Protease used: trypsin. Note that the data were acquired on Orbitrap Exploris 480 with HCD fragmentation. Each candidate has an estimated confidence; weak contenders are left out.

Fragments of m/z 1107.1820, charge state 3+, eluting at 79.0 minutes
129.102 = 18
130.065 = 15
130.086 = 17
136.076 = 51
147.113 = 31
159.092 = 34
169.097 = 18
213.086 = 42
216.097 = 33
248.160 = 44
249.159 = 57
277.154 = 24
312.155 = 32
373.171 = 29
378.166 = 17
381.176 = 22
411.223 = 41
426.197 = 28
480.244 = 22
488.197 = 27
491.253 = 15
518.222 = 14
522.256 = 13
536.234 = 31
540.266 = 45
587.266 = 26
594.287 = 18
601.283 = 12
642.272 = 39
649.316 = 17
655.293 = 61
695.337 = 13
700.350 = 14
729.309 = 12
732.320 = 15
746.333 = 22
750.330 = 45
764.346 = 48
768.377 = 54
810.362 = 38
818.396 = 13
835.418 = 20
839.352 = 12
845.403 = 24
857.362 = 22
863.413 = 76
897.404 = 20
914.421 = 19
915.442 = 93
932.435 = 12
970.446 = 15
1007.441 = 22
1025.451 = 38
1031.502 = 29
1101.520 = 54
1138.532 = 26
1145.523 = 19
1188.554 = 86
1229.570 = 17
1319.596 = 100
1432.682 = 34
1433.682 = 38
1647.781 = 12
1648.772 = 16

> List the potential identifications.
YIGSDIDVPAPDVNTDSQIMSWFLDEYTK [0.99]

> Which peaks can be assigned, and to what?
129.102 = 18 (y1-H2O)
130.065 = 15 (none)
130.086 = 17 (y1-NH3)
136.076 = 51 (immonium Y)
147.113 = 31 (y1)
159.092 = 34 (immonium W)
169.097 = 18 (internal PA)
213.086 = 42 (internal PD)
216.097 = 33 (internal NT)
248.160 = 44 (y2)
249.159 = 57 (a2)
277.154 = 24 (b2)
312.155 = 32 (internal DVP)
373.171 = 29 (internal IGSD)
378.166 = 17 (none)
381.176 = 22 (internal PAPD)
411.223 = 41 (y3)
426.197 = 28 (internal PDVN)
480.244 = 22 (internal PAPDV)
488.197 = 27 (none)
491.253 = 15 (none)
518.222 = 14 (b5-H2O)
522.256 = 13 (y4-H2O)
536.234 = 31 (b5)
540.266 = 45 (y4)
587.266 = 26 (none)
594.287 = 18 (internal PAPDVN)
601.283 = 12 (none)
642.272 = 39 (internal PDVNTD)
649.316 = 17 (b6)
655.293 = 61 (y5)
695.337 = 13 (none)
700.350 = 14 (none)
729.309 = 12 (none)
732.320 = 15 (none)
746.333 = 22 (b7-H2O)
750.330 = 45 (none)
764.346 = 48 (b7)
768.377 = 54 (y6)
810.362 = 38 (none)
818.396 = 13 (none)
835.418 = 20 (a8)
839.352 = 12 (none)
845.403 = 24 (b8-H2O)
857.362 = 22 (none)
863.413 = 76 (b8)
897.404 = 20 (none)
914.421 = 19 (none)
915.442 = 93 (y7)
932.435 = 12 (none)
970.446 = 15 (none)
1007.441 = 22 (none)
1025.451 = 38 (none)
1031.502 = 29 (b10)
1101.520 = 54 (y8)
1138.532 = 26 (none)
1145.523 = 19 (none)
1188.554 = 86 (y9)
1229.570 = 17 (none)
1319.596 = 100 (y10)
1432.682 = 34 (y11)
1433.682 = 38 (y11 iso1)
1647.781 = 12 (y13)
1648.772 = 16 (y13 iso1)

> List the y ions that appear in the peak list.
y1, y2, y3, y4, y5, y6, y7, y8, y9, y10, y11 and y13.

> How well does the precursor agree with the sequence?
The expected m/z is 1107.1832, making the error -1.1 ppm.

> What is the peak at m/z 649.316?
m/z 649.316 represents b6, namely the first 6 residues (YIGSDI), charge 1+.

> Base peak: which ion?
m/z 1319.596, ion y10, the last 10 residues (MSWFLDEYTK), charge 1+.